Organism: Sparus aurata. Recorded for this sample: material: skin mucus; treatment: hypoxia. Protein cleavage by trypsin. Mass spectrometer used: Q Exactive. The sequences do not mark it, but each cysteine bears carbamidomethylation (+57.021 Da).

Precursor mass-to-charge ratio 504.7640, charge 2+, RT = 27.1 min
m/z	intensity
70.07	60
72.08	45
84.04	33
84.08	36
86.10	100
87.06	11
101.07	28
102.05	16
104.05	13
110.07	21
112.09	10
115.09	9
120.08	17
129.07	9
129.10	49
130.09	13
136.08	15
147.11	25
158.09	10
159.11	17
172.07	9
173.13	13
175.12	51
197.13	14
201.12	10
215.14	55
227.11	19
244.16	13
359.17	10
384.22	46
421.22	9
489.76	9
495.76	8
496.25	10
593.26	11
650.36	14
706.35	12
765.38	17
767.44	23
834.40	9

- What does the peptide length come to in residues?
  8 amino acid residues.

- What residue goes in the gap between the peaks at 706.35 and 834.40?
  gap=128.05; residue=glutamine (Q); residue mass=128.06

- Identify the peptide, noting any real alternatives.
  SRDSFLQR, confident, 99%

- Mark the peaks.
  * 175.12 = y1 +R
* 650.36 = y5
* 765.38 = y6 +D
* 359.17 = b3 +SRD
* 593.26 = b5 +SF
* 706.35 = b6 +L
* 834.40 = b7 +Q
* 158.09 = y1-NH3
* 227.11 = b2-NH3
* 495.76 = precursor-H2O++
* 496.25 = precursor-NH3++
* 84.04 = immonium Q-NH3
* 86.10 = immonium L/I
* 101.07 = immonium Q
* 112.09 = immonium R-NH3
* 120.08 = immonium F

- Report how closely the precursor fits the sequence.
  Since the calculated m/z is 504.7647, the error works out to -1.4 ppm.